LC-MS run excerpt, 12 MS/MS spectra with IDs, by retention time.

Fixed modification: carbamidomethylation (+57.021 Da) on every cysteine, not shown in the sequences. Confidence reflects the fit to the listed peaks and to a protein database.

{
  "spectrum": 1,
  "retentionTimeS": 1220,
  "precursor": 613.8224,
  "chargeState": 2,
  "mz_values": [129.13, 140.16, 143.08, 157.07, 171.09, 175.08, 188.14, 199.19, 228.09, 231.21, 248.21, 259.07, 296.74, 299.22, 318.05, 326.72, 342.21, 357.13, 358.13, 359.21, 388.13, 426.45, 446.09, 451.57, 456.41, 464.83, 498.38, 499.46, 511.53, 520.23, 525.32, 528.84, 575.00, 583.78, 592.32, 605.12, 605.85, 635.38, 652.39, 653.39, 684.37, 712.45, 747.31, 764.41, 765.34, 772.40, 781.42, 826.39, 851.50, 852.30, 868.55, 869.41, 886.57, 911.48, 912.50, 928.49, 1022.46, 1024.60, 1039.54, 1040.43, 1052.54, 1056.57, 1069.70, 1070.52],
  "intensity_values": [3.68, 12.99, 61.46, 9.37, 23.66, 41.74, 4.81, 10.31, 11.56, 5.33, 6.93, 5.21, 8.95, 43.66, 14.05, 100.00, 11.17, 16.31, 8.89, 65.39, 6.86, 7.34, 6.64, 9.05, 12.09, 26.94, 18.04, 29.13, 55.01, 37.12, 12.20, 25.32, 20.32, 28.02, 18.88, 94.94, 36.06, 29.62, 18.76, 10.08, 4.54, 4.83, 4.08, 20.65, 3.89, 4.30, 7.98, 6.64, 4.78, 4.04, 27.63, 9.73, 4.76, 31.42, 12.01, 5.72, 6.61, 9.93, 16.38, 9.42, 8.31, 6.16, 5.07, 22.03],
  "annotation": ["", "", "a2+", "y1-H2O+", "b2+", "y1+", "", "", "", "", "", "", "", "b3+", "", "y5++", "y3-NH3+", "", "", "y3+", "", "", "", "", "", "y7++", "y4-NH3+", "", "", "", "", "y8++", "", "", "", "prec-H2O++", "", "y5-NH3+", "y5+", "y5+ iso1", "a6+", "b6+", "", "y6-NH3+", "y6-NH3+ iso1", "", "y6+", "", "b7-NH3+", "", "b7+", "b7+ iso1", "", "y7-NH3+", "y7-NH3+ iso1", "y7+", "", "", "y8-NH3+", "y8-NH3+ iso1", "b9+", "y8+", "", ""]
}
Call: AVQFEHRPSR (99%)
Modified residues: none
Monoisotopic mass: 1225.6316 Da
Intensity explained: 62%
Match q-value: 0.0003
Protein match: Putative transcriptional regulator (MSMEG3892, A4ZHT0)
Neutral mass: 1225.630 Da
Residues the ladder does not order: A1-V2, P8-S9

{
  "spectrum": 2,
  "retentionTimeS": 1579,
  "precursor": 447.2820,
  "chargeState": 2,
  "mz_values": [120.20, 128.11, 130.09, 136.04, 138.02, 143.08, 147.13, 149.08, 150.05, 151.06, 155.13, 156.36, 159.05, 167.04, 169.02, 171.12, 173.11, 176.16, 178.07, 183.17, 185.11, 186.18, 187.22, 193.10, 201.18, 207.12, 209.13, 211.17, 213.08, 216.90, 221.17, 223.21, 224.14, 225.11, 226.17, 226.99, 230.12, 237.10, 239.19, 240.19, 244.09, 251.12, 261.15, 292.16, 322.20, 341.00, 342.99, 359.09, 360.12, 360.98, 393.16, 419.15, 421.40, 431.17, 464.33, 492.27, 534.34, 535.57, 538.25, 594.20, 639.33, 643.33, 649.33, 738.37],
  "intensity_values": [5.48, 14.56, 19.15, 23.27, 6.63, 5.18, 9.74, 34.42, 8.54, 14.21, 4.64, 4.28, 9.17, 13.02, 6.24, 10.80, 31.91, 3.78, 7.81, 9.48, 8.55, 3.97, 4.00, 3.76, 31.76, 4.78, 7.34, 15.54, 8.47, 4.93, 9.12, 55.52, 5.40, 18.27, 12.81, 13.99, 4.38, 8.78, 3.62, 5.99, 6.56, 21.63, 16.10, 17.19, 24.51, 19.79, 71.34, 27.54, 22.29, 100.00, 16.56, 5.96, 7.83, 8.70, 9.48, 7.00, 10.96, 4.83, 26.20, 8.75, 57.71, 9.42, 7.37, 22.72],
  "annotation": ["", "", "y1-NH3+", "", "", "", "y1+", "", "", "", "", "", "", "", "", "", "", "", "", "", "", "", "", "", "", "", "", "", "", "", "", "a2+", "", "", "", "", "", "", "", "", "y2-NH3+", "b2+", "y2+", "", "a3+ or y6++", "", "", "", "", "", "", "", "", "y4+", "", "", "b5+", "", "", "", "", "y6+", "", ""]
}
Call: HIVLAVNK (99%)
Modified residues: none
Monoisotopic mass: 892.5494 Da
Intensity explained: 18%
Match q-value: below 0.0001
Protein match: Multifunctional fusion protein (cysNC, A0R241)
Neutral mass: 892.549 Da
Residues the ladder does not order: H1-I2, V3-L4

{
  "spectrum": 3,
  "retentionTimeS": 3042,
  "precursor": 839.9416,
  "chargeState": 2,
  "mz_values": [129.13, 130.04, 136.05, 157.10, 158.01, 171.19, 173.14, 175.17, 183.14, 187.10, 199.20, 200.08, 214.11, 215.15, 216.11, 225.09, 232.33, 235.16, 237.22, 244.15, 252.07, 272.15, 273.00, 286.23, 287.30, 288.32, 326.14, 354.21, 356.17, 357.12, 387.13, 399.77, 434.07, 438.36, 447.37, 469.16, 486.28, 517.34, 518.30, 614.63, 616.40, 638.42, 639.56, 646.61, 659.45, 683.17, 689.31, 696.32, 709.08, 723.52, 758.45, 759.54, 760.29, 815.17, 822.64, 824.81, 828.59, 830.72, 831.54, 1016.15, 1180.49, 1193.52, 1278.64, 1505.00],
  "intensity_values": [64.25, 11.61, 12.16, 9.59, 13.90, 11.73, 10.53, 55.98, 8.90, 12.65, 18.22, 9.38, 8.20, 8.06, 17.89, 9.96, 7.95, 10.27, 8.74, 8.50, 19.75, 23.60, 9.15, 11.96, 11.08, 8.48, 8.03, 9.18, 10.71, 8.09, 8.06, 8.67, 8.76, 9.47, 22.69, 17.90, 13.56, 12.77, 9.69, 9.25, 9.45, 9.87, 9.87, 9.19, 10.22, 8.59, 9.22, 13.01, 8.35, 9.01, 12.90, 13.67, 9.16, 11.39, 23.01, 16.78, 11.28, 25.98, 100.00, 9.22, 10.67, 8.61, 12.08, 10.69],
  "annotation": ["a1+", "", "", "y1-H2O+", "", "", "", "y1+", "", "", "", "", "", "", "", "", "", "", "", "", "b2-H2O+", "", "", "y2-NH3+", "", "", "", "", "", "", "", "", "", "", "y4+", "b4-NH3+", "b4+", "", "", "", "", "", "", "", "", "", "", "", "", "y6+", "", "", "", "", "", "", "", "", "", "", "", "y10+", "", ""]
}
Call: RISELVEEFESGKR (90%)
Modified residues: none
Monoisotopic mass: 1677.8686 Da
Intensity explained: 25%
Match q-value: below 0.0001
Protein match: Leucine--tRNA ligase (leuS, A0R7H5)
Neutral mass: 1677.869 Da
Residues the ladder does not order: R1-E4, L5-E8, F9-E10, S11-K13

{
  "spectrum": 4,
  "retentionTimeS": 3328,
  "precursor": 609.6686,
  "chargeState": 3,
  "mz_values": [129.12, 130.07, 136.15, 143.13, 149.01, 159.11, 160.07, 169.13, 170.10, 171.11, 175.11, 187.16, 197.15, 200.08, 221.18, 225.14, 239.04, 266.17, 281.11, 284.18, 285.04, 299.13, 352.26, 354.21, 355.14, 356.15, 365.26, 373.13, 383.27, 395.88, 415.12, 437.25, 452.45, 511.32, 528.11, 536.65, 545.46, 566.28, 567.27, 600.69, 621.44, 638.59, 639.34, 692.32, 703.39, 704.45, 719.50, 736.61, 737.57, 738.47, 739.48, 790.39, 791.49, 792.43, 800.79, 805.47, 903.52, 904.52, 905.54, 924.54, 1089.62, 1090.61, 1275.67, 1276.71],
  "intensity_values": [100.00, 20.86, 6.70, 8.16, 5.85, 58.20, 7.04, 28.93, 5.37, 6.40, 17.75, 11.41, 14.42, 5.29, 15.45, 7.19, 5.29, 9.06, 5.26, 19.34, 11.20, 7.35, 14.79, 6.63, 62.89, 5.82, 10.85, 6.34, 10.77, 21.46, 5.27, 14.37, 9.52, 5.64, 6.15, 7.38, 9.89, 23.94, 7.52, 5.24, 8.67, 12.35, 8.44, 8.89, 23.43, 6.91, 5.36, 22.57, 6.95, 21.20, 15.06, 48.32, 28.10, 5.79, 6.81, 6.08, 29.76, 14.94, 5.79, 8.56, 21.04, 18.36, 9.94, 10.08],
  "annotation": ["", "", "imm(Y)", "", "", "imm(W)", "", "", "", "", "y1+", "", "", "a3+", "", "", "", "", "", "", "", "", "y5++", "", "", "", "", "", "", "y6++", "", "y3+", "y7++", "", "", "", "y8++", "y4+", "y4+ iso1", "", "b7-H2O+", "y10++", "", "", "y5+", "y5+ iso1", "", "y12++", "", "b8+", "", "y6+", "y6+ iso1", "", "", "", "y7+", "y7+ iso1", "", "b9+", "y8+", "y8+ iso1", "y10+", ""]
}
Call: GGIKPVSVWLSHEYVR (99%)
Modified residues: none
Monoisotopic mass: 1825.9839 Da
Intensity explained: 48%
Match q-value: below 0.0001
Protein match: Branched-chain-amino-acid aminotransferase (ilvE, A0R066)
Neutral mass: 1825.984 Da
Residues the ladder does not order: G1-K4, P5-V6, S7-V8, Y14-V15

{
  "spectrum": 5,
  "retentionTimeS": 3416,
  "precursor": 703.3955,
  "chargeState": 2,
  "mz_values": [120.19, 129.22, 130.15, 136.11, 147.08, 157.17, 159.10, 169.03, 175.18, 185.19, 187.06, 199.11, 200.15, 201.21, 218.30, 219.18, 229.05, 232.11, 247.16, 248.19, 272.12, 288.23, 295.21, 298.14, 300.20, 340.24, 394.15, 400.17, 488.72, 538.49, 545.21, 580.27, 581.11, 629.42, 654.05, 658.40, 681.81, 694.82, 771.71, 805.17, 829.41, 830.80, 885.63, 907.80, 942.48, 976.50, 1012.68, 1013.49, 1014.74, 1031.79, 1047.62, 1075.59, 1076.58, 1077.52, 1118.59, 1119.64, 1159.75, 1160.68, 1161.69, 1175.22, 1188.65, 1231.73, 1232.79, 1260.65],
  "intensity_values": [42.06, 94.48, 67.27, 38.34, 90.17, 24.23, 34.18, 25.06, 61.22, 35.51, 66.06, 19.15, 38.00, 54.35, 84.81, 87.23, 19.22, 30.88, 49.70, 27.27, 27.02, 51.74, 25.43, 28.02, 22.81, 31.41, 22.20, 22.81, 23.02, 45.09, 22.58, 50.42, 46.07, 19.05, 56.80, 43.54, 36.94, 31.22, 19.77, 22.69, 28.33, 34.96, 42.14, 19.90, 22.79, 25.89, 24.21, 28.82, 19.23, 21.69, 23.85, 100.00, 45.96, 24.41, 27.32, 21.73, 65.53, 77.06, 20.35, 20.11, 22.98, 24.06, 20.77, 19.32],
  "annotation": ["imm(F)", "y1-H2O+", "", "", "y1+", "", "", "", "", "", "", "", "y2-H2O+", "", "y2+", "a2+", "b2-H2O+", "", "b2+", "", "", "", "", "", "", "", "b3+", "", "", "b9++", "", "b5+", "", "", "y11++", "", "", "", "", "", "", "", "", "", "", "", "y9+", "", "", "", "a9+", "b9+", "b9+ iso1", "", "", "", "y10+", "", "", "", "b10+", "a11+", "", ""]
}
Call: VFFGERPLEIAK (99%)
Modified residues: none
Monoisotopic mass: 1404.7765 Da
Intensity explained: 41%
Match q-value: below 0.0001
Protein match: Short chain dehydrogenase (MSMEG_1114, A0QRH0)
Neutral mass: 1404.776 Da
Residues the ladder does not order: G4-E5, R6-E9

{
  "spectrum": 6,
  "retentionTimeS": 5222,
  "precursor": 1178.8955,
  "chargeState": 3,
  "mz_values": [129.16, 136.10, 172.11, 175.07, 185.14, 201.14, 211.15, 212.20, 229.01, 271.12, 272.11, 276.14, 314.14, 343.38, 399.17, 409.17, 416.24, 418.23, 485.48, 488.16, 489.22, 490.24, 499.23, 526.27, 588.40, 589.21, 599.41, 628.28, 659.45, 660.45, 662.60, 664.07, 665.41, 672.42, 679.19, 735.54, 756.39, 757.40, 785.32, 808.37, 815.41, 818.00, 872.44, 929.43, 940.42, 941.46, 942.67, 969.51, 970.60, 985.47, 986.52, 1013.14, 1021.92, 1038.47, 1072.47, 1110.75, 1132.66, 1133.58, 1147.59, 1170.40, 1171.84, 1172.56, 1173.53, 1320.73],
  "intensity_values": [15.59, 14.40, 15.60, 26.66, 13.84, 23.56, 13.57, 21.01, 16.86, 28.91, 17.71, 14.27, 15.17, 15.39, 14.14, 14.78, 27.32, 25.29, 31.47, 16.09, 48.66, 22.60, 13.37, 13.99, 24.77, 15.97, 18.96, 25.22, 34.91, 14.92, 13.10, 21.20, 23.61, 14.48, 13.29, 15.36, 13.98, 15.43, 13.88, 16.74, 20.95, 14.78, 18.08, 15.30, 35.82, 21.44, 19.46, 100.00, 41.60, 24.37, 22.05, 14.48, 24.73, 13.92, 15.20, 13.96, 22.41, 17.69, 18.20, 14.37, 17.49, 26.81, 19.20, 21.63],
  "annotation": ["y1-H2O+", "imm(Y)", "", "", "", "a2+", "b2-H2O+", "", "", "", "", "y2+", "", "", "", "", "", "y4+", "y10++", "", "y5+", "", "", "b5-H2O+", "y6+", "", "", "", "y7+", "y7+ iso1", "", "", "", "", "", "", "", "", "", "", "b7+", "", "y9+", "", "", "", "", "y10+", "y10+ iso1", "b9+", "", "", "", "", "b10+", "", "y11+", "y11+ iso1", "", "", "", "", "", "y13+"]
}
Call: DLEADDRVASVEDVGVGGVDDTTSYPNVAVAAAEK (90%)
Modified residues: none
Monoisotopic mass: 3533.6645 Da
Intensity explained: 41%
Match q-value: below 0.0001
Protein match: D-erythrulose-4-phosphate isomerase 2 (derI2, A0R757)
Neutral mass: 3533.665 Da
Residues the ladder does not order: D1-R7, V8-A9, V11-T22, T23-S24, N27-V28, E34-K35

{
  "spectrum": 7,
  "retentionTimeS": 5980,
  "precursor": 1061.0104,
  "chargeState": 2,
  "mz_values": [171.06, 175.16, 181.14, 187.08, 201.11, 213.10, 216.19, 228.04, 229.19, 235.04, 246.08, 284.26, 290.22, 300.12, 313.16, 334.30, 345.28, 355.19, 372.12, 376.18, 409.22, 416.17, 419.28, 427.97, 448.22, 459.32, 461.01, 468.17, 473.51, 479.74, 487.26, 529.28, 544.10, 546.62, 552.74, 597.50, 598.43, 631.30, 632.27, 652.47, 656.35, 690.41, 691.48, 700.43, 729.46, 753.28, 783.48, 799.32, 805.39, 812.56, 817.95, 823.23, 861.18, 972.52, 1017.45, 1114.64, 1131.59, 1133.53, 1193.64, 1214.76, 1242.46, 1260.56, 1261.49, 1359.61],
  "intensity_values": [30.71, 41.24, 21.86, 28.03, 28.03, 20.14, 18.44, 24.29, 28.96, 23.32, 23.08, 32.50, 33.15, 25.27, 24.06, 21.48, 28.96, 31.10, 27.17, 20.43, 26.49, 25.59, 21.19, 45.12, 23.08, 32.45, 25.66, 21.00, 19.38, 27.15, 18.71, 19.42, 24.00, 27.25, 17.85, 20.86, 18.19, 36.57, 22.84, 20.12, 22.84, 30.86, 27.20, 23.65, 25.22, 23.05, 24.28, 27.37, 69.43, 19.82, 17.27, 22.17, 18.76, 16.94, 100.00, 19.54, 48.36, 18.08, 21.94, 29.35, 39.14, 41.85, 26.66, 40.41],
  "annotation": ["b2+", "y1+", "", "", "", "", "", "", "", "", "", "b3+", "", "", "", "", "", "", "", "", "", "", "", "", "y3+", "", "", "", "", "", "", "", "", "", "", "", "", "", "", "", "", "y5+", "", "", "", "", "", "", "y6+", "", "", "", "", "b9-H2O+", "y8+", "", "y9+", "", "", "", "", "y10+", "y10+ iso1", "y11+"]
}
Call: LGIETTFVENPDDLESWR (99%)
Modified residues: none
Monoisotopic mass: 2120.0062 Da
Intensity explained: 28%
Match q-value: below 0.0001
Protein match: O-acetylhomoserine sulfhydrylase (MSMEG_1652, A0QSZ1)
Neutral mass: 2120.006 Da
Residues the ladder does not order: L1-G2, E4-F7, P11-D12, L14-E15, S16-W17

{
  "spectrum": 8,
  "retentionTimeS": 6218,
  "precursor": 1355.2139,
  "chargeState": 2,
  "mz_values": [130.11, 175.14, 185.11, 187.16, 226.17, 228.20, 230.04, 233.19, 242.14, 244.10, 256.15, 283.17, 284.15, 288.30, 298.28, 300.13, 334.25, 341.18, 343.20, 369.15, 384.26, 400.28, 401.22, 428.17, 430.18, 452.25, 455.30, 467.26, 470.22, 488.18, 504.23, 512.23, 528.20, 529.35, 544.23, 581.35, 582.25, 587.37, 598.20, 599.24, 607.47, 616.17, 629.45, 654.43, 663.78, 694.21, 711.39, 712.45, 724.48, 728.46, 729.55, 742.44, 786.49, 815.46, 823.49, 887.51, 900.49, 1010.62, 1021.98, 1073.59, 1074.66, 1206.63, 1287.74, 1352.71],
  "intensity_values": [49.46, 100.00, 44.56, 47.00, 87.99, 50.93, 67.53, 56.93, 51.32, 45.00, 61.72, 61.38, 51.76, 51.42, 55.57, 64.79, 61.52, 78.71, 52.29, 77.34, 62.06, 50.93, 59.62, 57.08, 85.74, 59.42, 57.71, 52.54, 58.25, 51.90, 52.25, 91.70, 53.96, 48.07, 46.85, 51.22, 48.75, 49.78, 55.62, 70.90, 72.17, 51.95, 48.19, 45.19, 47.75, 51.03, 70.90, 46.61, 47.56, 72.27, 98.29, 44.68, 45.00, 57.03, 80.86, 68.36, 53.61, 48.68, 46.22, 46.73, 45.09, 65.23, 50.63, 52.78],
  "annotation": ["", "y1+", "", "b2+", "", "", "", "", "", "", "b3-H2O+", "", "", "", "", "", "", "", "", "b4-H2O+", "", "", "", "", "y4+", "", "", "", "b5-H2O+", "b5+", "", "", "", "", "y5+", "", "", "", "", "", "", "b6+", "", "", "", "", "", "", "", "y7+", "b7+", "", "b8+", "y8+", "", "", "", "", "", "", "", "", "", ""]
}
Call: ADSLTQIGPQVPALIYLNSPSNPTGR (90%)
Modified residues: none
Monoisotopic mass: 2708.4133 Da
Intensity explained: 23%
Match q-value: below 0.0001
Protein match: Aminotransferase (MSMEG_5121, A0R2I0)
Neutral mass: 2708.413 Da
Residues the ladder does not order: A1-D2, S3-T5, P9-N18, P20-S21, P23-G25

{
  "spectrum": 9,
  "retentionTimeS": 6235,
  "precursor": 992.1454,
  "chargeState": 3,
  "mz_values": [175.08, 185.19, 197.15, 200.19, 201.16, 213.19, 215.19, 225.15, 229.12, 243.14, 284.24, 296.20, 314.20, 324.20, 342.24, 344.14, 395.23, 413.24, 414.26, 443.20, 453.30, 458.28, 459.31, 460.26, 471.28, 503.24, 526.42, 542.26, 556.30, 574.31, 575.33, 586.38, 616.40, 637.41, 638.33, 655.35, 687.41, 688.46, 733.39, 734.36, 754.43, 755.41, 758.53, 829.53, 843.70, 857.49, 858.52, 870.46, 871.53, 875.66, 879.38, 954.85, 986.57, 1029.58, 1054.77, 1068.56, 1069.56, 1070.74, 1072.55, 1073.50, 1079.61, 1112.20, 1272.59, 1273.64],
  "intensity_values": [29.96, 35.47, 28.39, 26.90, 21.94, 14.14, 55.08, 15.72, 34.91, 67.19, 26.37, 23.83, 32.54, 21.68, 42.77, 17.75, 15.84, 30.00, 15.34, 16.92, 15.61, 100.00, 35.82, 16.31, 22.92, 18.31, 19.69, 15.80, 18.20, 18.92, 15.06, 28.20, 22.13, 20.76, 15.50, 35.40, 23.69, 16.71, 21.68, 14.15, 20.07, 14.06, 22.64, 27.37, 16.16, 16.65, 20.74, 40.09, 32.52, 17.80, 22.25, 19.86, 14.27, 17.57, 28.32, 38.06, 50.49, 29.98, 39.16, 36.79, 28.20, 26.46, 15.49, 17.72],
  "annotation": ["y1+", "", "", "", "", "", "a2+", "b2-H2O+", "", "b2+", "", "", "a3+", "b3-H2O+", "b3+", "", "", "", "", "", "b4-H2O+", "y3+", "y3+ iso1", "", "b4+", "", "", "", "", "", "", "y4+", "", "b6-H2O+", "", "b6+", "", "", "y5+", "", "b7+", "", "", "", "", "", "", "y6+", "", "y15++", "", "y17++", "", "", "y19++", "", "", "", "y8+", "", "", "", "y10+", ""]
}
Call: ELVELAVLAESAGM[+15.9949]DSATVSDHFQPWR (99%)
Modified residues: oxidation on M14
Monoisotopic mass: 2973.4178 Da
Intensity explained: 43%
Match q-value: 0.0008
Protein match: F420-dependent glucose-6-phosphate dehydrogenase (fgd, A0QQJ4)
Neutral mass: 2973.414 Da
Residues the ladder does not order: E1-L2, L5-A6, A9-E10, S11-A12, G13-A17, T18-V19, S20-D21, P25-W26

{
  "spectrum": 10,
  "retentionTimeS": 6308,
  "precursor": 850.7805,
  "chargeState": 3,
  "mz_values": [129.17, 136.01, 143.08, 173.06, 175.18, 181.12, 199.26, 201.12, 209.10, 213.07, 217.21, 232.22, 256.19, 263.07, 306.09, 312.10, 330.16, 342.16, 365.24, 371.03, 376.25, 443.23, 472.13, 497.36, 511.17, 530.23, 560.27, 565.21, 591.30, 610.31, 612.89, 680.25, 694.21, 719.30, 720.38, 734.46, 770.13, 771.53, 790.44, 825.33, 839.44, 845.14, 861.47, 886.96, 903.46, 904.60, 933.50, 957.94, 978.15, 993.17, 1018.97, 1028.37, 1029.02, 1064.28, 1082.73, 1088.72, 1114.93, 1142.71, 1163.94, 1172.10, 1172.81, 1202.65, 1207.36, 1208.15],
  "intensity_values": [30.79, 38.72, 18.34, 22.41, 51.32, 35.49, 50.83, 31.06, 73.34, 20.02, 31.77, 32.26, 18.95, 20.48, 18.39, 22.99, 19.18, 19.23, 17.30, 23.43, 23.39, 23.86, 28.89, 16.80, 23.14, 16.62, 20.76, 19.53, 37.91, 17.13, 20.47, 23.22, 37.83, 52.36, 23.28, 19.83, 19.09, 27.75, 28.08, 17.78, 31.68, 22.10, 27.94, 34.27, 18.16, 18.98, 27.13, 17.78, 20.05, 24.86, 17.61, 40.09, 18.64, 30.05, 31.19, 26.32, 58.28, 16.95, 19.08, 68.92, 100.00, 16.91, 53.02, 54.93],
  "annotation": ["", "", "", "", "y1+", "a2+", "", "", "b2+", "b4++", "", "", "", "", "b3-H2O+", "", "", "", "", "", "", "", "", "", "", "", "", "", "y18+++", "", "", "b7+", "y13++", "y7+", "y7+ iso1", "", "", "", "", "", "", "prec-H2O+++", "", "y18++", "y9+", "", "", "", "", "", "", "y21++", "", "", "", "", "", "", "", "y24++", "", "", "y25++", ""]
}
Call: HADTAALVAAAGDRLVDAISSAIGER (90%)
Modified residues: none
Monoisotopic mass: 2549.3198 Da
Intensity explained: 32%
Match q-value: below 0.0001
Protein match: 6-phosphogluconolactonase (pgl, A0QWX6)
Neutral mass: 2549.320 Da
Residues the ladder does not order: D3-T4, A6-L7, A9-D13, R14-D17, A18-I19, S20-E25

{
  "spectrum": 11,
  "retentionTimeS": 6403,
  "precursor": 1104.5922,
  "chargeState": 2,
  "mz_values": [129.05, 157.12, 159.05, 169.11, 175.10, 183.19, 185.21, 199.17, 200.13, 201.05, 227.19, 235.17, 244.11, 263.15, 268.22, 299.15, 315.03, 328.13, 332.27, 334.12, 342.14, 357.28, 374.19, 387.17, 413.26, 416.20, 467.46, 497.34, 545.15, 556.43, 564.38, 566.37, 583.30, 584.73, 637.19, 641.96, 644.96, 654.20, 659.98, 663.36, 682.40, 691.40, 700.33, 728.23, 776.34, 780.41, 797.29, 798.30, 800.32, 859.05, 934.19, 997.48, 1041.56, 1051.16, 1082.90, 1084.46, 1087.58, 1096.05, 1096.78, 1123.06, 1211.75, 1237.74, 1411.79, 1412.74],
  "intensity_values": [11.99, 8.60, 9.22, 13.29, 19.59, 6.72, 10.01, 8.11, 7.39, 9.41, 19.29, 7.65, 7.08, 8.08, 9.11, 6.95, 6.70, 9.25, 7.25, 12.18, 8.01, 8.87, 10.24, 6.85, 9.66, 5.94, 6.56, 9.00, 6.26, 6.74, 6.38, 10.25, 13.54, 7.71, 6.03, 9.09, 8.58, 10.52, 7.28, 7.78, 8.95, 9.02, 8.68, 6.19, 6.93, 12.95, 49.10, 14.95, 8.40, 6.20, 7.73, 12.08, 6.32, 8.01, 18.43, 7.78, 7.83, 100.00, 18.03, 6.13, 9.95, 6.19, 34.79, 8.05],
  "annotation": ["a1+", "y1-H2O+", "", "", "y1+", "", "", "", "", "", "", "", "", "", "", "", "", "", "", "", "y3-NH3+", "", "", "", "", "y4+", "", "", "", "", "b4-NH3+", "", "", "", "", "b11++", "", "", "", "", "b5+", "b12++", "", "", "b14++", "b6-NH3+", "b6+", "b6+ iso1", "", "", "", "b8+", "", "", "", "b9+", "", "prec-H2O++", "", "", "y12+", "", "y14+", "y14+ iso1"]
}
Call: RYFNTDAESVVVAVLQGLAR (99%)
Modified residues: none
Monoisotopic mass: 2207.1699 Da
Intensity explained: 46%
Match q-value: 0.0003
Protein match: Pyruvate dehydrogenase E1 component (aceE, A0R0B0)
Neutral mass: 2207.170 Da
Residues the ladder does not order: R1-T5, A7-E8, A13-V14, L15-Q16, G17-A19

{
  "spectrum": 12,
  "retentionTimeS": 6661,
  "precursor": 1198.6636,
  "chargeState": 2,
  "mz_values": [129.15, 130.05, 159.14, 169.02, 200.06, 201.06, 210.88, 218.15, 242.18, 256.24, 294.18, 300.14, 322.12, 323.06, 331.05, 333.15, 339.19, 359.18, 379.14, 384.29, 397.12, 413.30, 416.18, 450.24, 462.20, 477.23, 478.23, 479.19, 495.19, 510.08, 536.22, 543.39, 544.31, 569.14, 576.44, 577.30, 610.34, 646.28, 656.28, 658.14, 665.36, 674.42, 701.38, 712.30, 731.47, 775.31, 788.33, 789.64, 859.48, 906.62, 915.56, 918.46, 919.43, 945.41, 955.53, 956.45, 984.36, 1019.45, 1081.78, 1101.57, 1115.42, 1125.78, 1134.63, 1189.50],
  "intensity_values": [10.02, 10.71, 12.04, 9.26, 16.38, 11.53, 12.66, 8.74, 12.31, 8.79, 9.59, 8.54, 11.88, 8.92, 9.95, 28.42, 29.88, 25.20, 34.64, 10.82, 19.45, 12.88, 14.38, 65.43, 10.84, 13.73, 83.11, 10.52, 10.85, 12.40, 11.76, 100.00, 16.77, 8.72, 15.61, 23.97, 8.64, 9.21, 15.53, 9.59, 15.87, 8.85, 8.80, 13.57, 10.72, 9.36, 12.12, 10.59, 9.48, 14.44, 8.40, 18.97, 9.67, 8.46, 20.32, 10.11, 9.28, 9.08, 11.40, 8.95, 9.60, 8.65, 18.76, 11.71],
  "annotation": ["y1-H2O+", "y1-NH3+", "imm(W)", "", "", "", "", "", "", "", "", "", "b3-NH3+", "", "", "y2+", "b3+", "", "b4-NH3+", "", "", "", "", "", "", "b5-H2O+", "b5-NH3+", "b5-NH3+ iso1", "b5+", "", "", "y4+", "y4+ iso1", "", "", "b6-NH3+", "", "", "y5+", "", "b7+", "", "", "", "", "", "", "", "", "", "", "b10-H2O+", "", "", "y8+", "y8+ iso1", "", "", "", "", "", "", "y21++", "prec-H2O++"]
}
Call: QPLGVVAGITPFNFPAMIPLWK (90%)
Modified residues: none
Monoisotopic mass: 2395.3126 Da
Intensity explained: 49%
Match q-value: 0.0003
Protein match: methylmalonate-semialdehyde dehydrogenase (CoA acylating) (mmsA, I7F8Q0)
Neutral mass: 2395.313 Da
Residues the ladder does not order: P2-L3, G4-V5, V6-A7, G8-F14, P15-M17, P19-L20, W21-K22

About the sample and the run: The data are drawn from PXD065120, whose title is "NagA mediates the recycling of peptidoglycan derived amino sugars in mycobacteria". Taxonomy: Mycolicibacterium smegmatis. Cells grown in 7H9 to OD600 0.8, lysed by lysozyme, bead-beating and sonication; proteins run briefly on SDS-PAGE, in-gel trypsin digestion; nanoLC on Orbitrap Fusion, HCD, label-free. Recorded for this sample: material: whole cells; medium: Middlebrook 7H9; time: mid-exponential phase (OD600 0.8); genotype: nagA deletion mutant. Peptides were produced with trypsin as the protease. Mass spectrometer: Orbitrap Fusion. Expect fragment mass errors of up to 0.5 m/z.